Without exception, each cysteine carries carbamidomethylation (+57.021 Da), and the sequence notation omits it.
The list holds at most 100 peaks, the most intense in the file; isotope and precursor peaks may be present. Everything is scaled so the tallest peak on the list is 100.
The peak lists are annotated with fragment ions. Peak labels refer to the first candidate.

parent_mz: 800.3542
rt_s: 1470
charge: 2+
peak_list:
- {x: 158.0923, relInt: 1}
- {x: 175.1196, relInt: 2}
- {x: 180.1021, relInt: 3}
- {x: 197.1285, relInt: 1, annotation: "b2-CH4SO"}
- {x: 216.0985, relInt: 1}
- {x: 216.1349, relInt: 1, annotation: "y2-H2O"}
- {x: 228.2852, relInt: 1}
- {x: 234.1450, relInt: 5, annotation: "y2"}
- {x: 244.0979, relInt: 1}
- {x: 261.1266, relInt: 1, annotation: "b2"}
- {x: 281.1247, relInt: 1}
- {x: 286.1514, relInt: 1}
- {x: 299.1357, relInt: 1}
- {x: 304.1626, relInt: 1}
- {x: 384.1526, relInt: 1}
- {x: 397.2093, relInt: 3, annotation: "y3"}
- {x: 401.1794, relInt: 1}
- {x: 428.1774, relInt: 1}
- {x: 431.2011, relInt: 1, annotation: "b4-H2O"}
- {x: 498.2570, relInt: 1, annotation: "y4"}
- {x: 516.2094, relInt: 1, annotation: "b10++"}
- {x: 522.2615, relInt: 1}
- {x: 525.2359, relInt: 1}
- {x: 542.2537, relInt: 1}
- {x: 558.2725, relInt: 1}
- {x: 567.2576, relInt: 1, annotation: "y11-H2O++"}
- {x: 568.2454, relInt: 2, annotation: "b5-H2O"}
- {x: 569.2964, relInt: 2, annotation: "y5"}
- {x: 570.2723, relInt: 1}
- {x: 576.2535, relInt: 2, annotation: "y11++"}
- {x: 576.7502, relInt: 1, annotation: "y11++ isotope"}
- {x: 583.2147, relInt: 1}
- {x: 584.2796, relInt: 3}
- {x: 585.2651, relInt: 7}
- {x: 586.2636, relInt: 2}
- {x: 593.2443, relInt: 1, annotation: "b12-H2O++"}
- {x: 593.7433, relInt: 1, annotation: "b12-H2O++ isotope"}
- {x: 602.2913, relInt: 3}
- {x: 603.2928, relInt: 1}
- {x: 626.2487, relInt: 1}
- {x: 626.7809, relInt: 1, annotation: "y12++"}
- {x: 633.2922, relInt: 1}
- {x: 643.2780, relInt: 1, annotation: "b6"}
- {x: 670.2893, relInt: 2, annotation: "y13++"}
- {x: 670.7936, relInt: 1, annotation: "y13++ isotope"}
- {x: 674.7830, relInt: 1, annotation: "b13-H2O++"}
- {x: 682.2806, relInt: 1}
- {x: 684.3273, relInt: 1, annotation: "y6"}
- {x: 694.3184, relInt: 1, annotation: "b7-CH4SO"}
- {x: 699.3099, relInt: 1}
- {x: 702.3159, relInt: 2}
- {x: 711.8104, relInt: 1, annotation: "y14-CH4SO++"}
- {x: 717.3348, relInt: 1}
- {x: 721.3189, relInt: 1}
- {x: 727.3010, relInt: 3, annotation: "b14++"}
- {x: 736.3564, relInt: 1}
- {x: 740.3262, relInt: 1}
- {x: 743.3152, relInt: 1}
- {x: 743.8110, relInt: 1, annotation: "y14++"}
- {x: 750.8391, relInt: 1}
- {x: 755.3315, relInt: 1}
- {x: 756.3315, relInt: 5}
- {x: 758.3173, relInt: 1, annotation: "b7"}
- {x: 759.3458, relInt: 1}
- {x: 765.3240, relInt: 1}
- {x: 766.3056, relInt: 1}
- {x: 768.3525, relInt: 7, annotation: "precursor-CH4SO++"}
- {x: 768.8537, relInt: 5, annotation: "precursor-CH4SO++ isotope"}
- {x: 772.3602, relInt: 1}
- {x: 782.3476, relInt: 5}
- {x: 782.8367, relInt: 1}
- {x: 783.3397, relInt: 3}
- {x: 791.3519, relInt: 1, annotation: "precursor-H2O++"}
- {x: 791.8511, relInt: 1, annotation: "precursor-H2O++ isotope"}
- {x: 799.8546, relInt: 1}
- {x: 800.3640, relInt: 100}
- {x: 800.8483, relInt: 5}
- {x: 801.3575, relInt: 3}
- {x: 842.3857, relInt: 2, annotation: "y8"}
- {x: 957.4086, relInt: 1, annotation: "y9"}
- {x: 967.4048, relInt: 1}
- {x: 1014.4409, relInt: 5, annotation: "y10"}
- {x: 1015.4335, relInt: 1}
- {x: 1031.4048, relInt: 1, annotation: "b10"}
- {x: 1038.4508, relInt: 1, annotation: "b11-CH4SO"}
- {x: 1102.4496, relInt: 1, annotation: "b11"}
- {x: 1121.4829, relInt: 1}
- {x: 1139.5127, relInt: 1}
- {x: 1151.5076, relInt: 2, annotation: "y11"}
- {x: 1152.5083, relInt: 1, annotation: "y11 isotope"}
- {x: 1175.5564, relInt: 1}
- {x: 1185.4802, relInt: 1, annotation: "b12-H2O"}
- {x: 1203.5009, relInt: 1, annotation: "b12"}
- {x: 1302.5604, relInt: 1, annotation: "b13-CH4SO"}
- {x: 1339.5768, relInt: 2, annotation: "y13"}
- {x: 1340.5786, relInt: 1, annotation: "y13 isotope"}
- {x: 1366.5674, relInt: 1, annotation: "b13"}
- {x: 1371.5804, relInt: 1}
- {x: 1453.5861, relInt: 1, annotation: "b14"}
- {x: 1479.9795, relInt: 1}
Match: LM(ox)STHGDSADATYSK
Conf.: 99%
Other candidates: nothing close
Mods: oxidation on M2
Elemental formula: C65H102N18O27S
Precursor mass error: +3.5 ppm
Matched intensity: 28%
Bonds covered: 13 of 14

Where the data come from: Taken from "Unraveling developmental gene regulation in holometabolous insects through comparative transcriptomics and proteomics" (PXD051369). Sample organism: Bombyx mori. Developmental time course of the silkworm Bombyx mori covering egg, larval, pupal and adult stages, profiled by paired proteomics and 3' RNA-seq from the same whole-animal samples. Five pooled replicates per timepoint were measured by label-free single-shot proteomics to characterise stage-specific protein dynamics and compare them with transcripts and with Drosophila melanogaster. Experimental condition: material: whole animal; time: pupa, day 3 post-pupation; stage: pupa. Digestion: trypsin. MS/MS on Orbitrap Exploris 480, fragmentation by HCD.